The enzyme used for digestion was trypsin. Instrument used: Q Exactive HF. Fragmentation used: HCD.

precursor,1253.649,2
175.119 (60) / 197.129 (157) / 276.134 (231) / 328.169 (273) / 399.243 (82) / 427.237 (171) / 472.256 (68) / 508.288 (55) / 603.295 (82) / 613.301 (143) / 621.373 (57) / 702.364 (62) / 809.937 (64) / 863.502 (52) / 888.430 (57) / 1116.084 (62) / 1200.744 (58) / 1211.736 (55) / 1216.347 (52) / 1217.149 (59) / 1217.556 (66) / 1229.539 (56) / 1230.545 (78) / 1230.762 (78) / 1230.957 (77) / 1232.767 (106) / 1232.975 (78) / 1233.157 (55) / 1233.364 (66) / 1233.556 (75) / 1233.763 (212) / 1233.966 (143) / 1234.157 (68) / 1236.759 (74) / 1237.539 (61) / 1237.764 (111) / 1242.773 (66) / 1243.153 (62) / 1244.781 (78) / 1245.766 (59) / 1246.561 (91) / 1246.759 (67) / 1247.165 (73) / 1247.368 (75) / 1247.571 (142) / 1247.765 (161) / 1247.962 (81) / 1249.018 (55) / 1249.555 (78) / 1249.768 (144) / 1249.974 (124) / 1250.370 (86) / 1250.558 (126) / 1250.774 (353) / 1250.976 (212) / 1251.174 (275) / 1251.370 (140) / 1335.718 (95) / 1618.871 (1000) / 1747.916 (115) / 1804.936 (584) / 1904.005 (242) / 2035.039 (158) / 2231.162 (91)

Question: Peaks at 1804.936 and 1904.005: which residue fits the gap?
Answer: Gap 99.069: valine (V), residue mass 99.068.

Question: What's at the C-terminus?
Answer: R, that is, arginine.

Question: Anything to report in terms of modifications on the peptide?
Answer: Modifications to report: none.

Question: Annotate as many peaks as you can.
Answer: 175.119 -> y1, 508.288 -> y4, 621.373 -> y5, 863.502 -> y7, 1335.718 -> y11, 1618.871 -> y14, 809.937 -> y14 2+, 1747.916 -> y15, 1804.936 -> y16, 1904.005 -> y17, 2035.039 -> y18, 2231.162 -> y20, 1116.084 -> y20 2+, 276.134 -> b2, 472.256 -> b4, 603.295 -> b5, 702.364 -> b6, 888.430 -> b8, 328.169 -> internal-PVM, 427.237 -> internal-PVMV, 613.301 -> internal-PVMVGE

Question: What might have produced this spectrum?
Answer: FQPVMVGEPSVEETIEILYGLR (0.99)

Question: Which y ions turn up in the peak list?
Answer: y1, y4, y5, y7, y11, y14, y15, y16, y17, y18 and y20.

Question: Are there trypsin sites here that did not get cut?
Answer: It has none.